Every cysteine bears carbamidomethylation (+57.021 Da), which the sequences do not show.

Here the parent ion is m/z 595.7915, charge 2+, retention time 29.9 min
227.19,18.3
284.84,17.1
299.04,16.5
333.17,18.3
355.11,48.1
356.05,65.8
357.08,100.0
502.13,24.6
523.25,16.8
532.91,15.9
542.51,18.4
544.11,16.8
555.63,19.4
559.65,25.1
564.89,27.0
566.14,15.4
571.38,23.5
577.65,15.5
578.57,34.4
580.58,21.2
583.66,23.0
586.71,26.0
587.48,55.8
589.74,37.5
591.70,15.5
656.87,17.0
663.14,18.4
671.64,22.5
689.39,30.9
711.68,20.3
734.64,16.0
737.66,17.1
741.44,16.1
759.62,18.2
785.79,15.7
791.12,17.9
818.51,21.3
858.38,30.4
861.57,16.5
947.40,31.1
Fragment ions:
mz,ion
333.17,y3 +GTR
689.39,y6 +LNE
818.51,y7 +E
947.40,y8 +E
502.13,b4
858.38,b7 +LNE
227.19,b2-NH3
355.11,b3-H2O
356.05,b3-NH3
586.71,precursor-H2O²⁺
Possible identities:
1. SREELNEGTR - good
PTMs: none
Elemental formula: C46H79N17O20
Monoisotopic mass: 1189.5687 Da
Precursor error: -0.2 ppm
Matched intensity: 31%
Bond coverage: 4 of 9
From protein: Trimeric intracellular cation channel type A (TMEM38A, A0A6J0SKH7)
Location: 284-293
Organism: Pogona vitticeps
Measured neutral mass: 1189.568 Da

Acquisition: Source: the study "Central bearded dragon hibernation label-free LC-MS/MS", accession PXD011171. The biological material was derived from Pogona vitticeps. Proteins were subjected to digestion with trypsin. Tandem mass spectra were obtained on Orbitrap Fusion Lumos. MS2 resolution: low (0.5 m/z tolerance).